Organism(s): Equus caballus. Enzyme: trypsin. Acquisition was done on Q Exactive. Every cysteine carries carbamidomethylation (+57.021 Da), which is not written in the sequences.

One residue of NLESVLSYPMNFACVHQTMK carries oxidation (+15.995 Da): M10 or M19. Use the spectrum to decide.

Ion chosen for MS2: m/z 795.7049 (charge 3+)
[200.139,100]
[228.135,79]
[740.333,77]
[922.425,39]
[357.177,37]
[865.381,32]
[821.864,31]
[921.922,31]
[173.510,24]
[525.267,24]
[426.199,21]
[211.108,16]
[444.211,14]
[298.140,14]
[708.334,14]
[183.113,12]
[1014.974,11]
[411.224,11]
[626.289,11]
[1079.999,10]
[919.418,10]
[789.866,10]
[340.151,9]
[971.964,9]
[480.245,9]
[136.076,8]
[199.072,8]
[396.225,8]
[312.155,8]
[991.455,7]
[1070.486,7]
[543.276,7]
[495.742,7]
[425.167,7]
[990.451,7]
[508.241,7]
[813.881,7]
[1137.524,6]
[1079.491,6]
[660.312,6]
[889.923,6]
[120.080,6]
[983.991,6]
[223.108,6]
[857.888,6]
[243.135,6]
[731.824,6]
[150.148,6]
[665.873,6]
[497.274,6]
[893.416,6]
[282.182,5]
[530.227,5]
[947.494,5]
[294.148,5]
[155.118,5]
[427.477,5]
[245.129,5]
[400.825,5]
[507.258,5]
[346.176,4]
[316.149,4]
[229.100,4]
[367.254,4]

The answer is M19, corresponding to NLESVLSYPMNFACVHQTM[Oxidation]K. It is M19, and not M10, that fits y10++ at 626.289, y7 at 919.418 and y8 at 990.451.

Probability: 98%
Annotated peaks: {"y2": 294.148, "y5": 660.312, "y7": 919.418, "y8": 990.451, "y9": 1137.524, "y10++": 626.289, "y12++": 740.333, "y13++": 821.864, "y14++": 865.381, "y15++": 921.922, "y17++": 1014.974, "y18++": 1079.491, "b2": 228.135, "b3": 357.177, "b4": 444.211, "b5": 543.276, "y12-CH4SO++": 708.334, "y12-NH3++": 731.824, "y13-CH4SO++": 789.866, "y15-CH4SO++": 889.923, "y18-H2O++": 1070.486, "b2-NH3": 211.108, "b3-NH3": 340.151, "b4-H2O": 426.199, "b5-H2O": 525.267, "a2": 200.139, "int PM": 229.100, "int LE": 243.135, "int ESV-H2O": 298.140, "int ESV": 316.149, "immonium F": 120.080, "immonium Y": 136.076, "y15++ 13C": 922.425, "y8 13C": 991.455, "y18++ 13C": 1079.999}